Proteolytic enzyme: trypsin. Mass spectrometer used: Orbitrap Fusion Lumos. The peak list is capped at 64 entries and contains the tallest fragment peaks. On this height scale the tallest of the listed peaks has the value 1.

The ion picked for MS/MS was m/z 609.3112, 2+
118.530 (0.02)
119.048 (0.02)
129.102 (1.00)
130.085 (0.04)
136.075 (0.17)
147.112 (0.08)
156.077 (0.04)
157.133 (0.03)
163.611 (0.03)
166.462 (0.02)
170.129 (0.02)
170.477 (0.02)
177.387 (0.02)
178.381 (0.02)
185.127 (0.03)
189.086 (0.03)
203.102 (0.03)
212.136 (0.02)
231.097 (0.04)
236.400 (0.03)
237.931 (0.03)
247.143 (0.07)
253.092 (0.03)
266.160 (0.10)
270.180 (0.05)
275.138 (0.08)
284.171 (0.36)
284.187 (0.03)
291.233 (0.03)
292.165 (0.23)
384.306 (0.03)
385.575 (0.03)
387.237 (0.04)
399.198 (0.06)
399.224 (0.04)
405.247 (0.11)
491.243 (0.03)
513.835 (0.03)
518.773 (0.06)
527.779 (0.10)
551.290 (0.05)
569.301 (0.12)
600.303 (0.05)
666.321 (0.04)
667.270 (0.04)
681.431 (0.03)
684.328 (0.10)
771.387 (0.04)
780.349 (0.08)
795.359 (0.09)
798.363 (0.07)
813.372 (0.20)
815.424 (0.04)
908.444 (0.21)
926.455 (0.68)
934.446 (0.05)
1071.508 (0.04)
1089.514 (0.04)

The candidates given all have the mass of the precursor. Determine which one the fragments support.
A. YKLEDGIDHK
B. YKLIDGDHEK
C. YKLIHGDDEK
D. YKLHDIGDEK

It's A: YKLEDGIDHK.

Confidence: secure
Peak identities: y1-18 = 129.102, y8 = 926.455, y2 = 284.171, b2 = 292.165, y8-18 = 908.444, y7 = 813.372, imm Y = 136.075, y5 = 569.301, b3 = 405.247, y9(2+) = 527.779, y2-18 = 266.160, y6 = 684.328, y7-18 = 795.359, b2-17 = 275.138, y1 = 147.112, y3 = 399.198, y9-18(2+) = 518.773, prec-18(2+) = 600.303, b8 = 934.446, y5-18 = 551.290, b3-18 = 387.237, y6-18 = 666.321, y1-17 = 130.085, b9 = 1071.508, internal DH = 253.092